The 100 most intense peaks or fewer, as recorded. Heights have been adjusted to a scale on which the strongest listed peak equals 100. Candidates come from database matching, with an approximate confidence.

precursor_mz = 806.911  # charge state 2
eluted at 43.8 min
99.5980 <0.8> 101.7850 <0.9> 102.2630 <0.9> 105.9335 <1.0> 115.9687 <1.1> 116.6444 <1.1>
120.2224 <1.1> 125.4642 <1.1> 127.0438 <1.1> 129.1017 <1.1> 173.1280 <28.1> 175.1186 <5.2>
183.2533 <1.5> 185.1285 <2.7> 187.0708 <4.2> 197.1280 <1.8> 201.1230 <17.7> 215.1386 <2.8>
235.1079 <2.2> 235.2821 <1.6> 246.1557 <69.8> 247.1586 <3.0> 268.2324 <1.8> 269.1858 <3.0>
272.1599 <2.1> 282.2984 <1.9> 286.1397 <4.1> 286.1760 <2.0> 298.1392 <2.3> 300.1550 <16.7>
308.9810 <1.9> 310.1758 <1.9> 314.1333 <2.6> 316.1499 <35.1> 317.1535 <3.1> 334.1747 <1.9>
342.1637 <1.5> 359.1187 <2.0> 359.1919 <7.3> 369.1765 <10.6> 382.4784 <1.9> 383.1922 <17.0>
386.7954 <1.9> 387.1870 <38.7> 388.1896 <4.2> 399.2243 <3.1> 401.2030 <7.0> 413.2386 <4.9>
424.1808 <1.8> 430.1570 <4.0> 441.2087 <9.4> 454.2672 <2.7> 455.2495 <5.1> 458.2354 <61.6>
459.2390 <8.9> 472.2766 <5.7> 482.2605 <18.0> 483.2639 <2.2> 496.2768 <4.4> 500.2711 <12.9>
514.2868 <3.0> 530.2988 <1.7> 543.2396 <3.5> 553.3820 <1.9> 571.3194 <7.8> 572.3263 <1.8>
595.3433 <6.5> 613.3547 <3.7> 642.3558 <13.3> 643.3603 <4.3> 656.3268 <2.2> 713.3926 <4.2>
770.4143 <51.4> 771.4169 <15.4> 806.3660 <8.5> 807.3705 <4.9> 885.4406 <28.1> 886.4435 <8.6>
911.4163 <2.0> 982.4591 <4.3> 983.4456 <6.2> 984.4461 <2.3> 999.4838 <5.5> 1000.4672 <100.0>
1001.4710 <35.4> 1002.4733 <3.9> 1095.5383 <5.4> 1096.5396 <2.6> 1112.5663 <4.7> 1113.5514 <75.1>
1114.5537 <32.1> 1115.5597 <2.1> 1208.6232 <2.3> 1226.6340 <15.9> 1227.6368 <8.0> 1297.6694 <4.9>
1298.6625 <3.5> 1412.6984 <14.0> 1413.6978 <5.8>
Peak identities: 173.1280 a2, 175.1186 y1, 185.1285 internal-AL, 187.0708 internal-DA, 201.1230 b2, 246.1557 y2, 247.1586 y2+i, 286.1397 internal-VDA, 298.1392 b3-H2O, 300.1550 internal-DAL, 316.1499 b3, 317.1535 b3+i, 359.1187 internal-N[Deamidated]DGA, 359.1919 a4, 369.1765 b4-H2O, 387.1870 b4, 388.1896 b4+i, 399.2243 internal-VDAL, 413.2386 internal-DALL, 441.2087 y4-NH3, 458.2354 y4, 459.2390 y4+i, 472.2766 a5, 482.2605 b5-H2O, 483.2639 b5-H2O+i, 500.2711 b5, 571.3194 y5, 572.3263 y5+i, 595.3433 b6-H2O, 613.3547 b6, 642.3558 y6, 643.3603 y6+i, 713.3926 y7, 770.4143 y8, 771.4169 y8+i, 885.4406 y9, 886.4435 y9+i, 982.4591 y10-H2O, 983.4456 y10-NH3, 984.4461 y10-NH3+i, 1000.4672 y10, 1001.4710 y10+i, 1002.4733 y10+2i, 1095.5383 y11-H2O, 1096.5396 y11-H2O+i, 1113.5514 y11, 1114.5537 y11+i, 1115.5597 y11+2i, 1208.6232 y12-H2O, 1226.6340 y12, 1227.6368 y12+i, 1297.6694 y13, 1298.6625 y13+i, 1412.6984 y14, 1413.6978 y14+i
Top candidate: TVDALLN[Deamidated]DGAAIPDAR
Reliability: 99%
Alternatives: none in contention
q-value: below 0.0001

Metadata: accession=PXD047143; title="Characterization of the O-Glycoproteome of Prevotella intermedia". The sample was obtained from Prevotella intermedia ATCC 25611 = DSM 20706. Conditions of this sample: strain: ATCC 25611. enzyme=trypsin. For these measurements the instrument was Orbitrap Fusion Lumos.